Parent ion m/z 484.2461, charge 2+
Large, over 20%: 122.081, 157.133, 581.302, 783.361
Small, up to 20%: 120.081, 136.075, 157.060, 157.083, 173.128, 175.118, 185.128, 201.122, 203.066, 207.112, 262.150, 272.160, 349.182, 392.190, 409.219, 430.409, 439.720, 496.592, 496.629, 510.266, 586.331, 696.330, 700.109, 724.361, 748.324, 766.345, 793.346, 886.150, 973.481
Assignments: 175.118 = y1, 262.150 = y2, 409.219 = y3, 510.266 = y4, 581.302 = y5, 696.330 = y6, 783.361 = y7, 185.128 = b2, 272.160 = b3, 439.720 = y8-H2O^2+, 157.133 = a2, 173.128 = internal LS-CO, 201.122 = internal LS, 203.066 = internal SD, 120.081 = imm F
Assignment: ALSDATFSR (very strong, 99%)
Formula: C41H66N12O15; Share of listed intensity explained: 73%; Cleavages seen: 7 of 8; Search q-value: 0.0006; Organism: Spironucleus salmonicida; Measured neutral mass: 966.478 Da

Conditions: The biological source of the sample is Spironucleus salmonicida. Experimental condition: extract: native anti-HA co-immunoprecipitation eluate. Digestion: trypsin. Spectra were acquired on Orbitrap Fusion Lumos.